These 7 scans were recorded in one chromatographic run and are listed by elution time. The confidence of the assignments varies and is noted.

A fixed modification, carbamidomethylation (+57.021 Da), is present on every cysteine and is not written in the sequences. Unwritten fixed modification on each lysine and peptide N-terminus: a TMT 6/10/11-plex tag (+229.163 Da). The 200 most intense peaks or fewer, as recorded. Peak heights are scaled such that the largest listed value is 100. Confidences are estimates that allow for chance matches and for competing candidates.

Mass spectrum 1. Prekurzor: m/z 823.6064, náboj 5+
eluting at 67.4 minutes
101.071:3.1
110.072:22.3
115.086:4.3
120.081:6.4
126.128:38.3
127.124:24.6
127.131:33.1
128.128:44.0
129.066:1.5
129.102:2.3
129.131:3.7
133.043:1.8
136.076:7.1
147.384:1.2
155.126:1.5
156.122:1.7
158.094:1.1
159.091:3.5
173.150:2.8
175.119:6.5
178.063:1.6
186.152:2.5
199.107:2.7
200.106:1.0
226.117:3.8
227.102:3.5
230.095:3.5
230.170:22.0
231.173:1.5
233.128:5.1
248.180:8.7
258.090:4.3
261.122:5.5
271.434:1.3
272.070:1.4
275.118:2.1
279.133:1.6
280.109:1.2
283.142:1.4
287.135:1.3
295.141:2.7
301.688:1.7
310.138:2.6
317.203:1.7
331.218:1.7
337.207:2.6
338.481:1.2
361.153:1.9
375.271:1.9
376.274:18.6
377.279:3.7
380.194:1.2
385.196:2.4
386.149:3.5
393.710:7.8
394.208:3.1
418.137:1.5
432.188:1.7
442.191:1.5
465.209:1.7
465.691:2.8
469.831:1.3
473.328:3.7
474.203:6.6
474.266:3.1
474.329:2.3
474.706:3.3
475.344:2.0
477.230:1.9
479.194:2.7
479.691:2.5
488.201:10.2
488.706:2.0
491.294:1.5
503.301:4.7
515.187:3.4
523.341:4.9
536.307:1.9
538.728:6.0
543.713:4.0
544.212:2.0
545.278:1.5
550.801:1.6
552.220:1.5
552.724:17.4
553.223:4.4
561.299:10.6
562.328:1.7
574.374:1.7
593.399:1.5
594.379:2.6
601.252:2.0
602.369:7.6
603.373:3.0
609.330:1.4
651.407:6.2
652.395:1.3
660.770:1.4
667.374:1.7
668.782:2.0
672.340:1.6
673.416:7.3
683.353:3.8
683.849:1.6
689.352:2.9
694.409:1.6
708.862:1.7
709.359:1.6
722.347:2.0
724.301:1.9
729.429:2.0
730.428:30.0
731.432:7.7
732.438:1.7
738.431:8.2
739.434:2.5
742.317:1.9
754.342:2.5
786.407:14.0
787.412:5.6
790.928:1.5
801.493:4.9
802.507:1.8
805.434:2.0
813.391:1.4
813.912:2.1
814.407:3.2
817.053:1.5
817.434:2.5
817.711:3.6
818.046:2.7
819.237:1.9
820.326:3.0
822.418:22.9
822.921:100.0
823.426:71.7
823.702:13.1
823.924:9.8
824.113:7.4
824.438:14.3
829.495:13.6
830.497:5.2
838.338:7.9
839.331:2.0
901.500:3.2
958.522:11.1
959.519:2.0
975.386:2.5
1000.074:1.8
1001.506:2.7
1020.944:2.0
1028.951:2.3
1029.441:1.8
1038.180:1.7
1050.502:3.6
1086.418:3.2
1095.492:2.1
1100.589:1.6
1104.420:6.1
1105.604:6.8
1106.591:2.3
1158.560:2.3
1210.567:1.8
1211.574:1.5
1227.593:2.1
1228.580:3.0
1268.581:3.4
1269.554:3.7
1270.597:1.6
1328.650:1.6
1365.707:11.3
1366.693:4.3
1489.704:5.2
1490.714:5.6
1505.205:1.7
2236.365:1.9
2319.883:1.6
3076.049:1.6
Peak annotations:
* 175.119 = y1
* 474.266 = y4
* 561.299 = y5
* 689.352 = y6
* 786.407 = y7
* 393.710 = y7^2
* 1001.506 = y9
* 1227.593 = y11
* 1328.650 = y12
* 503.301 = b3
* 602.369 = b4
* 730.428 = b6
* 829.495 = b7
* 158.094 = y1-17
* 287.135 = y2-17
* 385.196 = y7-17^2
* 1210.567 = y11-17
* 1505.205 = y26-17^2
* 574.374 = a4
* 386.149 = internal PCQ
* 418.137 = internal CQE
* 442.191 = internal PETN
* 515.187 = internal PCQE
* 101.071 = immonium Q
* 110.072 = immonium H
* 120.081 = immonium F
* 133.043 = immonium C(cam)
* 159.091 = immonium W
* 230.170 = intact tag
* 126.128 = reporter ion
* 127.124 = reporter ion
* 127.131 = reporter ion
* 128.128 = reporter ion
* 129.131 = reporter ion
* 231.173 = intact tag 13C
* 394.208 = y7^2 13C
* 603.373 = b4 13C
* 731.432 = b6 13C
* 732.438 = b6 13C2
* 787.412 = y7 13C
* 830.497 = b7 13C
* 1211.574 = y11-17 13C
Ranking: {"ATTVAGVPCQEWAAQEPHHHSIFTPETNPQSGLER via the M+2 peak": 0.85}
Theoretical neutral mass: 4110.9809 Da
Precursor neutral mass: 4112.996 Da (M+2 peak)
Stretches of unproven order: A1-T3, A5-G6, P8-F23, P25-E26, T27-N28, G32-E34

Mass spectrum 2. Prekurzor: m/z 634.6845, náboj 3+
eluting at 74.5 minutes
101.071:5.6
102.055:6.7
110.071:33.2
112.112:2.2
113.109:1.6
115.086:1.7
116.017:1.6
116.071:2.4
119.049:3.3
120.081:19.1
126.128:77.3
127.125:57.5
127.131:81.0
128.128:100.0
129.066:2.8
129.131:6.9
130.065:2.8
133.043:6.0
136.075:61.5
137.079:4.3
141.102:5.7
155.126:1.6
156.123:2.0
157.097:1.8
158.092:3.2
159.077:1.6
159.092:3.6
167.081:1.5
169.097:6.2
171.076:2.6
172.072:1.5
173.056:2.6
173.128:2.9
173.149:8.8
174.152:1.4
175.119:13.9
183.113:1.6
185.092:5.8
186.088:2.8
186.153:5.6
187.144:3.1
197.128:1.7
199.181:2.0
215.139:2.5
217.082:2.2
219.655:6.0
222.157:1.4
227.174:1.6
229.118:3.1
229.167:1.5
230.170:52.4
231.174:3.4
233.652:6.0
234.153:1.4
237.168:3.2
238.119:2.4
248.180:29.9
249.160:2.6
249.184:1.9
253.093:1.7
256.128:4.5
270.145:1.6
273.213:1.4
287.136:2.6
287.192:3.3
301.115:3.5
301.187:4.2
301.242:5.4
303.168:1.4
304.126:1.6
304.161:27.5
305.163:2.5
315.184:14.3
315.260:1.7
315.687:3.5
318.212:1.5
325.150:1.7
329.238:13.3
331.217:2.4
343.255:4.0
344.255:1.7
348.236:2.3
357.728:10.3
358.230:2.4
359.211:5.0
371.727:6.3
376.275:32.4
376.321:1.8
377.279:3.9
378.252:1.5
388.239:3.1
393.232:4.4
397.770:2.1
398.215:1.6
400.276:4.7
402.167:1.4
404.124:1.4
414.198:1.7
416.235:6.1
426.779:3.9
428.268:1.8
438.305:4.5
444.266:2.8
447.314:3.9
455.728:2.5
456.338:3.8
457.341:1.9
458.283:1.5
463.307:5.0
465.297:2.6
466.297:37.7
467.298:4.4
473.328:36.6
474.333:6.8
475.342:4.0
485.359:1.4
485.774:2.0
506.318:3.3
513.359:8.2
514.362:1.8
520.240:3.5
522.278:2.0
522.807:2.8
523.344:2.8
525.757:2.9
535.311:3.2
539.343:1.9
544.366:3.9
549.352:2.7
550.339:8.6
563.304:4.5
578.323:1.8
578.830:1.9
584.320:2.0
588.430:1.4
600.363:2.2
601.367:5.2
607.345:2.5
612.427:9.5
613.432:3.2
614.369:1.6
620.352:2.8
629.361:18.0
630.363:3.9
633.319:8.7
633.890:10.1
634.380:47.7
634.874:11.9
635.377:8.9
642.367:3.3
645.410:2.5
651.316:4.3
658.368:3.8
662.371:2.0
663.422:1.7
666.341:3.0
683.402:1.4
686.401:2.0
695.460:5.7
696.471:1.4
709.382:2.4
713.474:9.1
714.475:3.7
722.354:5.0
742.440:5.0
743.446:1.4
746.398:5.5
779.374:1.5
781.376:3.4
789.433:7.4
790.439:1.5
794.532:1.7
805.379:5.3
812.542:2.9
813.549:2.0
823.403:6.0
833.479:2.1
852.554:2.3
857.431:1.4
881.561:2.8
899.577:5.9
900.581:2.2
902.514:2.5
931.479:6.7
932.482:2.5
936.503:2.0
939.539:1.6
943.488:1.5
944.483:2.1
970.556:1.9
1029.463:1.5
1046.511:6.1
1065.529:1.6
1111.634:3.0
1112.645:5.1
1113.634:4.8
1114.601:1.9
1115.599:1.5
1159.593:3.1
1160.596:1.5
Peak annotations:
* 175.119 = y1
* 304.161 = y2
* 520.240 = y4
* 746.398 = y6
* 931.479 = y8
* 1046.511 = y9
* 1159.593 = y10
* 329.238 = b1
* 466.297 = b2
* 233.652 = b2^2
* 629.361 = b3
* 315.184 = b3^2
* 742.440 = b4
* 371.727 = b4^2
* 428.268 = b5^2
* 970.556 = b6
* 578.323 = b8^2
* 158.092 = y1-17
* 287.136 = y2-17
* 857.431 = y7-17
* 301.242 = a1
* 438.305 = a2
* 601.367 = a3
* 301.115 = internal N[+0.9840]GQ
* 414.198 = internal LN[+0.9840]GQ
* 101.071 = immonium Q
* 102.055 = immonium E
* 110.071 = immonium H
* 136.075 = immonium Y
* 230.170 = intact tag
* 126.128 = reporter ion
* 127.125 = reporter ion
* 127.131 = reporter ion
* 128.128 = reporter ion
* 129.131 = reporter ion
* 137.079 = immonium Y 13C
* 231.174 = intact tag 13C
* 234.153 = b2^2 13C
* 305.163 = y2 13C
* 315.687 = b3^2 13C
* 467.298 = b2 13C
* 578.830 = b8^2 13C
* 630.363 = b3 13C
* 743.446 = b4 13C
* 932.482 = y8 13C
* 1160.596 = y10 13C
Ranking: {"VHYILN[+0.9840]GQILTDER via the M+1 peak": 0.90}
Theoretical neutral mass: 1900.0257 Da
Precursor neutral mass: 1901.032 Da (M+1 peak)
Stretches of unproven order: G7-Q8, T11-D12

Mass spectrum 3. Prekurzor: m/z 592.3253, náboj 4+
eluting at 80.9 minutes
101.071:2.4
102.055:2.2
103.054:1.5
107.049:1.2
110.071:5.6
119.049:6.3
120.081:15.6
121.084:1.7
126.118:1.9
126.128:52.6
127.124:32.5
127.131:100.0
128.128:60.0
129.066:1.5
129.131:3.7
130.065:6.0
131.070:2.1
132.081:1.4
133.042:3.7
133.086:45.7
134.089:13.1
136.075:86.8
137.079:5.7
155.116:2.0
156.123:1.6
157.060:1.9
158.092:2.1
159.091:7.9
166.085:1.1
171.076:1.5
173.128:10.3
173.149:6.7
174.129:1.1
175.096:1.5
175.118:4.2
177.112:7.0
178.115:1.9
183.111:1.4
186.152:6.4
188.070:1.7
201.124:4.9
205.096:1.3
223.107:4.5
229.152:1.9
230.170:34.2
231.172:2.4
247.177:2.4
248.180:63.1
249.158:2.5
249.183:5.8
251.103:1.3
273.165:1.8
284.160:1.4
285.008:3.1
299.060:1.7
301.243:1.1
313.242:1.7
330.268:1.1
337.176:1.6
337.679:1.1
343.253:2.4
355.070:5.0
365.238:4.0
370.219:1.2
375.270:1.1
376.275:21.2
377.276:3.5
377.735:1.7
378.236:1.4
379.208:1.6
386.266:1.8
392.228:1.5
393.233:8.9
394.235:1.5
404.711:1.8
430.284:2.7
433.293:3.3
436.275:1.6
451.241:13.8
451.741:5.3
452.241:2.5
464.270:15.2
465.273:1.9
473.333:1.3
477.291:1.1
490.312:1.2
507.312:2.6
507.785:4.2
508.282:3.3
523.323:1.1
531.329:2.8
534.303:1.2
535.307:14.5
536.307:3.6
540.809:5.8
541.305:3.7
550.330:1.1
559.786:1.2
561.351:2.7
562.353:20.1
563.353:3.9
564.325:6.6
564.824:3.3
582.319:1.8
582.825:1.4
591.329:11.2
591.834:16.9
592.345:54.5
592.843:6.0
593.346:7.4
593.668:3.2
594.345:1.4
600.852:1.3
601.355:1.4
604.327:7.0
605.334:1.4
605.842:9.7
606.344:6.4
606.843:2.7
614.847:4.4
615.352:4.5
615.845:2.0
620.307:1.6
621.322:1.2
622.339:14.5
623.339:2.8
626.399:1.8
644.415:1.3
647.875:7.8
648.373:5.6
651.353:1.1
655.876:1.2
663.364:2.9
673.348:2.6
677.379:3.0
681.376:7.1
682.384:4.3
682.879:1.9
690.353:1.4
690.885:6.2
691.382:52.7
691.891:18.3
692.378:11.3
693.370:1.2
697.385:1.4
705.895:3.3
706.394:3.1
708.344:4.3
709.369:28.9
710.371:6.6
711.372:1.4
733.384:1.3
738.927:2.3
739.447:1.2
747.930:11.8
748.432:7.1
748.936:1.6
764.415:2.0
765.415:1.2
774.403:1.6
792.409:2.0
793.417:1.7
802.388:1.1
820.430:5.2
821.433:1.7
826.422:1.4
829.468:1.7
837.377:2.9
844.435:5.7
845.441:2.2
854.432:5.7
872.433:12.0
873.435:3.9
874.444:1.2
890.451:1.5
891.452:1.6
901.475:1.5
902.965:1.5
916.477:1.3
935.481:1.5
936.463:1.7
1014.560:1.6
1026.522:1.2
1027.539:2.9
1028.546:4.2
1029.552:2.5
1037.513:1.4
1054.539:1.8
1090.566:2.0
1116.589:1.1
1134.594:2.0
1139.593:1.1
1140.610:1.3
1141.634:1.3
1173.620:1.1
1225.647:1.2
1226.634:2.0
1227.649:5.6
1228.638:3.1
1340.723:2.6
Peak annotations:
* 175.118 = y1
* 379.208 = y3
* 708.344 = y6
* 837.377 = y7
* 936.463 = y8
* 901.475 = b6
* 451.241 = b6^2
* 1014.560 = b7
* 507.785 = b7^2
* 564.325 = b8^2
* 614.847 = b9^2
* 158.092 = y1-17
* 559.786 = y10-18^2
* 605.842 = b9-18^2
* 655.876 = b10-17^2
* 705.895 = b11-18^2
* 101.071 = immonium Q
* 102.055 = immonium E
* 120.081 = immonium F
* 230.170 = intact tag
* 126.118 = reporter ion
* 126.128 = reporter ion
* 127.124 = reporter ion
* 127.131 = reporter ion
* 128.128 = reporter ion
* 129.131 = reporter ion
* 121.084 = immonium F 13C
* 231.172 = intact tag 13C
* 451.741 = b6^2 13C
* 452.241 = b6^2 13C2
* 508.282 = b7^2 13C
* 564.824 = b8^2 13C
* 606.344 = b9-18^2 13C
* 606.843 = b9-18^2 13C2
* 615.352 = b9^2 13C
* 706.394 = b11-18^2 13C
Ranking: {"MRPATDILTVTVENSQGFR via the M+2 peak": 0.75}
Precursor neutral mass: 2365.272 Da (M+2 peak)

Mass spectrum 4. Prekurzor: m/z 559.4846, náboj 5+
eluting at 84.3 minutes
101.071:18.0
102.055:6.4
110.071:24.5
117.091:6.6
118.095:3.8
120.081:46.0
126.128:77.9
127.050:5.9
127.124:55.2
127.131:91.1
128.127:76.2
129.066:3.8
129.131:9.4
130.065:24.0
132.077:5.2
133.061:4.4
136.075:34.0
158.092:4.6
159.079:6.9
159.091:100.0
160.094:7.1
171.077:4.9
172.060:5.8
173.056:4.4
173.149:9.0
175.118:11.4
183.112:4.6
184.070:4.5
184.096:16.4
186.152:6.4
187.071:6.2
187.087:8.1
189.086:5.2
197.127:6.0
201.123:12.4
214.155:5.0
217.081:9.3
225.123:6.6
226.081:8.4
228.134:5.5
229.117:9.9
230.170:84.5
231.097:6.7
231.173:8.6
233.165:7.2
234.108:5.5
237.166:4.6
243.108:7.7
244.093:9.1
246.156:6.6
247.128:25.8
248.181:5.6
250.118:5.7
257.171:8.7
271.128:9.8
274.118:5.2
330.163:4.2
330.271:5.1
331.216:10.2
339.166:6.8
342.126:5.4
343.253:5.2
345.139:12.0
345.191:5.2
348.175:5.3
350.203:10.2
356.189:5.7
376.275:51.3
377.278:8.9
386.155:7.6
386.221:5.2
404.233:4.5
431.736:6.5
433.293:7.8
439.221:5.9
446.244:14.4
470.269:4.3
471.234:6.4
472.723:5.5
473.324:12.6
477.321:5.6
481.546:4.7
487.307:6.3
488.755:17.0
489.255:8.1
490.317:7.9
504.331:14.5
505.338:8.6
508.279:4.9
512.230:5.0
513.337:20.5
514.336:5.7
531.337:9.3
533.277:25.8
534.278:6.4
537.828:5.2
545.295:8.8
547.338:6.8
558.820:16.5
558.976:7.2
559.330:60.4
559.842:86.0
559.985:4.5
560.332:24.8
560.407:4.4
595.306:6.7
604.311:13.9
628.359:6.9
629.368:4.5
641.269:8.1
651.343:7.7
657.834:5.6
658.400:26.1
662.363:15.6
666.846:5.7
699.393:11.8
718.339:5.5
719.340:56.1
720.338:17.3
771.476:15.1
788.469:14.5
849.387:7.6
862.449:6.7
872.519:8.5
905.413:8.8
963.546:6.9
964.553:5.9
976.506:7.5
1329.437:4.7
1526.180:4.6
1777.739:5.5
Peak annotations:
* 376.275 = y1
* 513.337 = y2
* 257.171 = y2^2
* 628.359 = y3
* 699.393 = y4
* 350.203 = y4^2
* 862.449 = y5
* 431.736 = y5^2
* 976.506 = y6
* 488.755 = y6^2
* 545.295 = y7^2
* 404.233 = b2
* 533.277 = b3
* 604.311 = b4
* 719.340 = b5
* 905.413 = b6
* 657.834 = y9-17^2
* 386.221 = b2-18
* 345.139 = internal TDQ
* 356.189 = internal QLN
* 101.071 = immonium Q
* 102.055 = immonium E
* 110.071 = immonium H
* 136.075 = immonium Y
* 159.091 = immonium W
* 230.170 = intact tag
* 126.128 = reporter ion
* 127.124 = reporter ion
* 127.131 = reporter ion
* 128.127 = reporter ion
* 129.131 = reporter ion
* 160.094 = immonium W 13C
* 231.173 = intact tag 13C
* 377.278 = y1 13C
* 489.255 = y6^2 13C
* 514.336 = y2 13C
* 534.278 = b3 13C
* 629.368 = y3 13C
* 720.338 = b5 13C
Ranking: {"SSEADWVTDQLNQINYADHK via the M+1 peak": 0.90, "SSEADWVTDQLN[+0.9840]QINYADHK": 0.05}
Theoretical neutral mass: 2791.3819 Da
Precursor neutral mass: 2792.387 Da (M+1 peak)
Stretches of unproven order: S1-S2, V7-Q13

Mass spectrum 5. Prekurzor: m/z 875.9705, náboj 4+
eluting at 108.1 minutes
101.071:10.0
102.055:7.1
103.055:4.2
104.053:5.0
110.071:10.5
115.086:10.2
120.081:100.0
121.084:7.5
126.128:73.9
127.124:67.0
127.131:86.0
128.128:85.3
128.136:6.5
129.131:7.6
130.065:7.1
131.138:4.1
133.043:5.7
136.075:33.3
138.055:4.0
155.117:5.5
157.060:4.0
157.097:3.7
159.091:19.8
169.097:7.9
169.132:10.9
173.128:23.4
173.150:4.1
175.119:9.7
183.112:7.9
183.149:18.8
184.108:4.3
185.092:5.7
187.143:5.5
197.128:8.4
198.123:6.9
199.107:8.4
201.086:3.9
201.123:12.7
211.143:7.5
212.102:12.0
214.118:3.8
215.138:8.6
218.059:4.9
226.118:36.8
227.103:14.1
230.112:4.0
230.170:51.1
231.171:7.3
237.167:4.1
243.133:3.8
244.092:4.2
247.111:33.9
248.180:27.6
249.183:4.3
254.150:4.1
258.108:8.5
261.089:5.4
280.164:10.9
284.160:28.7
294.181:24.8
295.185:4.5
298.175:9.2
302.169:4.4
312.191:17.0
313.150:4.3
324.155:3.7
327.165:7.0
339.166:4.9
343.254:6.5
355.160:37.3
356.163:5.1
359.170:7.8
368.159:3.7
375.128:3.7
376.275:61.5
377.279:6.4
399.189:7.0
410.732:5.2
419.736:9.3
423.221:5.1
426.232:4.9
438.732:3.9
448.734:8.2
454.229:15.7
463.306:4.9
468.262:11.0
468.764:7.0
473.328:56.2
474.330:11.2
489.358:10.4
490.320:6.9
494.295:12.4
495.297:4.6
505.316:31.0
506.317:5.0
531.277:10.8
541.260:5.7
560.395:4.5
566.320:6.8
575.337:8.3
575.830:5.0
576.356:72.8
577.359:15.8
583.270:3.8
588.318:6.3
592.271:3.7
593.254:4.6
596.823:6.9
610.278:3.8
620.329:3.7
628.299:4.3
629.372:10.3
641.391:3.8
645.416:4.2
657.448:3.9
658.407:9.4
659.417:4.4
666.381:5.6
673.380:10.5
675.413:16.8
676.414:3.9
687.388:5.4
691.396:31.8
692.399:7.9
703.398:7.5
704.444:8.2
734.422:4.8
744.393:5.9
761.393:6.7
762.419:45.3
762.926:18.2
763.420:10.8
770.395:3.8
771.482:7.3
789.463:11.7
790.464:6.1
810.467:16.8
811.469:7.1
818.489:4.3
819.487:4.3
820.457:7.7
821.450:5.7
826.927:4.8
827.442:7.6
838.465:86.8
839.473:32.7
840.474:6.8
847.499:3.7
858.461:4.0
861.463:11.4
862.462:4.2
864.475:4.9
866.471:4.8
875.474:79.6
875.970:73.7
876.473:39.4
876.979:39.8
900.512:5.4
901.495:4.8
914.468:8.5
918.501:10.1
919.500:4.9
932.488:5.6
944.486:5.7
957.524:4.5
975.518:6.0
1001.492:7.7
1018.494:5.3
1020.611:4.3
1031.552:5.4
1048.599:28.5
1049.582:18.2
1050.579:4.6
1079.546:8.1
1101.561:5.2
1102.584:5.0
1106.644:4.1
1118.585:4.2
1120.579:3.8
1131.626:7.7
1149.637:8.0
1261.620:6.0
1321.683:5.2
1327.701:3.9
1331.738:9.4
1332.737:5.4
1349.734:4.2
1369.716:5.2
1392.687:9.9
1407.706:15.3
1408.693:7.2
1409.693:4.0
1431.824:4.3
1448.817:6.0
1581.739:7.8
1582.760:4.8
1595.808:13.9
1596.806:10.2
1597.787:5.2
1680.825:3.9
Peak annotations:
* 376.275 = y1
* 505.316 = y2
* 576.356 = y3
* 675.413 = y4
* 789.463 = y5
* 918.501 = y6
* 1597.787 = y12
* 343.254 = b1
* 490.320 = b2
* 691.396 = b4
* 838.465 = b5
* 1048.599 = b7
* 1149.637 = b8
* 1448.817 = b11
* 280.164 = y3-17^2
* 673.380 = b4-18
* 820.457 = b5-18
* 1131.626 = b8-18
* 1331.738 = b10-18
* 810.467 = a5
* 1020.611 = a7
* 284.160 = internal TVT-18
* 294.181 = internal PIT-18
* 298.175 = internal TVP
* 302.169 = internal TVT
* 312.191 = internal PIT
* 355.160 = internal PQE
* 359.170 = internal PNF
* 426.232 = internal TVPQ
* 454.229 = internal VPQE
* 541.260 = internal PQEVS
* 101.071 = immonium Q
* 102.055 = immonium E
* 104.053 = immonium M
* 120.081 = immonium F
* 230.170 = intact tag
* 126.128 = reporter ion
* 127.124 = reporter ion
* 127.131 = reporter ion
* 128.128 = reporter ion
* 128.136 = reporter ion
* 129.131 = reporter ion
* 131.138 = reporter ion
* 121.084 = immonium F 13C
* 231.171 = intact tag 13C
* 295.185 = internal PIT-18 13C
* 356.163 = internal PQE 13C
* 377.279 = y1 13C
* 506.317 = y2 13C
* 577.359 = y3 13C
* 676.414 = y4 13C
* 692.399 = b4 13C
* 790.464 = y5 13C
* 811.469 = a5 13C
* 839.473 = b5 13C
* 840.474 = b5 13C2
* 919.500 = y6 13C
* 1332.737 = b10-18 13C
Ranking: {"LFNSFPITVTVPQEVSSPNFM[+15.9949]ENVAEK via the M+2 peak": 0.50, "LFNSFPITVTVP[+15.9949]QEVSSPNFMENVAEK via the M+2 peak": 0.30}
Precursor neutral mass: 3499.853 Da (M+2 peak)

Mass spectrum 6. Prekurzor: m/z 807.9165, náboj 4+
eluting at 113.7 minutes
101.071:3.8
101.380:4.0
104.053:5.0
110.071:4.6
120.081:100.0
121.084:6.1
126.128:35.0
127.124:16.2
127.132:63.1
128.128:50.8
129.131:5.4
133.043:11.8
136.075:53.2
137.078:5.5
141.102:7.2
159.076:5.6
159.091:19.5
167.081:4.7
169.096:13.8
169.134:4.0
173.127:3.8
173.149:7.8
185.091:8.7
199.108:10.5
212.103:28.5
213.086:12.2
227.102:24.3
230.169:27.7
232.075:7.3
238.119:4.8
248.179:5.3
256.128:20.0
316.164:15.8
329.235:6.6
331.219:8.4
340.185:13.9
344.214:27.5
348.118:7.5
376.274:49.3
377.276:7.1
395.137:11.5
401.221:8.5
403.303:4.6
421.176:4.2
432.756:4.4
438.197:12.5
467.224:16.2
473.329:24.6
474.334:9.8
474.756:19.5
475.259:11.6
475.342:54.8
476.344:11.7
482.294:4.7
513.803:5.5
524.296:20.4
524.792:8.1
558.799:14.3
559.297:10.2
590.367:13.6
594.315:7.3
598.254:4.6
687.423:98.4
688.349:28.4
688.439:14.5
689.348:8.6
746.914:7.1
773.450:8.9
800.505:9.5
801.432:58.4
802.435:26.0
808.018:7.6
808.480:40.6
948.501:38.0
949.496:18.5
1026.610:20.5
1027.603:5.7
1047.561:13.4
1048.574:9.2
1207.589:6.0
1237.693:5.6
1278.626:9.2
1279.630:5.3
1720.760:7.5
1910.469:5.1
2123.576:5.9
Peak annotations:
* 376.274 = y1
* 475.342 = y2
* 590.367 = y3
* 687.423 = y4
* 344.214 = y4^2
* 800.505 = y5
* 1026.610 = y7
* 513.803 = y7^2
* 1237.693 = y9
* 746.914 = y12^2
* 331.219 = b1
* 688.349 = b4
* 801.432 = b5
* 948.501 = b6
* 1047.561 = b7
* 1207.589 = b8
* 1278.626 = b9
* 141.102 = internal PA-28
* 159.076 = internal AS
* 167.081 = internal SP-18
* 169.096 = internal PA
* 185.091 = internal SP
* 199.108 = internal PE-28
* 212.103 = internal PN
* 213.086 = internal PD
* 227.102 = internal PE
* 232.075 = internal CA
* 238.119 = internal PAS-18
* 256.128 = internal PAS
* 340.185 = internal PEL
* 395.137 = internal CAY
* 438.197 = internal PNPE
* 467.224 = internal PASPN
* 104.053 = immonium M
* 120.081 = immonium F
* 133.043 = immonium C(cam)
* 136.075 = immonium Y
* 230.169 = intact tag
* 126.128 = reporter ion
* 127.124 = reporter ion
* 127.132 = reporter ion
* 128.128 = reporter ion
* 129.131 = reporter ion
* 121.084 = immonium F 13C
* 137.078 = immonium Y 13C
* 377.276 = y1 13C
* 476.344 = y2 13C
* 689.348 = b4 13C
* 802.435 = b5 13C
* 949.496 = b6 13C
* 1279.630 = b9 13C
Ranking: {"TPMEIFVCAYFM[+15.9949]PASPNPELPDVK via the M+1 peak": 0.95}
Theoretical neutral mass: 3226.6158 Da
Precursor neutral mass: 3227.637 Da (M+1 peak)
Stretches of unproven order: P2-E4, Y10-M12, P13-S15, P16-N17, P18-E19

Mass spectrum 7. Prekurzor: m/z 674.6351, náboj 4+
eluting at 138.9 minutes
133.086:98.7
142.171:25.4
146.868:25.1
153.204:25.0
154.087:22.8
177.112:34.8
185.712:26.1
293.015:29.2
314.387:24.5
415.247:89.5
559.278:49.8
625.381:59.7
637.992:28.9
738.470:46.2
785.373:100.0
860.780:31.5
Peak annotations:
* 559.278 = y5
* 785.373 = y7
* 415.247 = b2
* 625.381 = b4
* 738.470 = b5
Ranking: {"ANPLLIDAVTYLVALIPEPSAER via the M+1 peak": 0.60}
Precursor neutral mass: 2694.511 Da (M+1 peak)

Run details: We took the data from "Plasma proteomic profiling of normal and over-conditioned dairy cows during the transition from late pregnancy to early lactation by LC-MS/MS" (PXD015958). The sample under study is from Bos taurus. Recorded for this sample: strain: Holstein; material: blood plasma. Peptides were generated by digestion with trypsin. The instrument in this experiment was Q Exactive Plus.